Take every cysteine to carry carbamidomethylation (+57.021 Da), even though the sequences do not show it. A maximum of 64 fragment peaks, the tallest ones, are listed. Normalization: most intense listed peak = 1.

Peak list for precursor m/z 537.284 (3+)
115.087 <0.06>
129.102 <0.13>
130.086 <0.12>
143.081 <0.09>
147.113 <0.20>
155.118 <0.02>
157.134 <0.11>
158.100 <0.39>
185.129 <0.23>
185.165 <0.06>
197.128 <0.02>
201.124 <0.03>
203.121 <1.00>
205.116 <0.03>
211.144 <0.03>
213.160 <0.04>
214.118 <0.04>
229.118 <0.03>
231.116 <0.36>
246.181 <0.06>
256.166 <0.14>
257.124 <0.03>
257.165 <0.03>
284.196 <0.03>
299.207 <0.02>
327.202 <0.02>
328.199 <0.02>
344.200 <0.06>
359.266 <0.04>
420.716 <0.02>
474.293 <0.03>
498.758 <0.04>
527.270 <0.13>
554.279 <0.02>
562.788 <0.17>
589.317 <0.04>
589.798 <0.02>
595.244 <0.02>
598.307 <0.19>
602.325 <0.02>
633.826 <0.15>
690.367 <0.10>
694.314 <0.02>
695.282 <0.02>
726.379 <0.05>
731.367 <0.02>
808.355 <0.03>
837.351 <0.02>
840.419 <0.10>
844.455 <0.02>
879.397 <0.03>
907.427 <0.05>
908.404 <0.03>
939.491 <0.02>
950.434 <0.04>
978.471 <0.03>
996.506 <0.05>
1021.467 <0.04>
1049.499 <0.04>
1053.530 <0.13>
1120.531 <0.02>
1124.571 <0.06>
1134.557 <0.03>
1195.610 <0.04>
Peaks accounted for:
147.113 y1+ +K
246.181 y2+ +V
359.266 y3+ +L
474.293 y4+ +D
589.317 y5+ +D
726.379 y6+ +H
840.419 y7+ +N
420.716 y7++
939.491 y8+ +V
996.506 y9+ +G
498.758 y9++
1053.530 y10+ +G
527.270 y10++
1124.571 y11+ +A
562.788 y11++
1195.610 y12+ +A
598.307 y12++
633.826 y13++ +A
690.367 y14++ +L
231.116 b2+ +MV
344.200 b3+ +L
129.102 y1-H2O+
130.086 y1-NH3+
554.279 y11-NH3++
589.798 y12-NH3++
203.121 a2+
115.087 internal AA-CO
143.081 internal AA
157.134 internal LA-CO
185.129 internal LA
185.165 internal VL-CO
201.124 internal DL-CO
213.160 internal VL
214.118 internal VN
229.118 internal DL
256.166 internal LAA
257.124 internal AAGG
284.196 internal VLA
327.202 internal LAAA
Proposed sequence: MVLAAAGGVNHDDLVK
Confidence: confident
Modifications: none
Molecular formula: C69H116N20O22S
Bonds covered: 14 of 15
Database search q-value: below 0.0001
Observed mass: 1608.830 Da
Stretches of unproven order: M1-V2

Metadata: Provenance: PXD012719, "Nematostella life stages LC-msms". The sample is from Nematostella vectensis. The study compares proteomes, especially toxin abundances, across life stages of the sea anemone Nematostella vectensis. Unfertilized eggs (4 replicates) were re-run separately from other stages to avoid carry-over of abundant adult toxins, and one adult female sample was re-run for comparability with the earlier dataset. The proteins underwent trypsin digestion. Peptides were fragmented with HCD and the spectra were recorded on Q Exactive.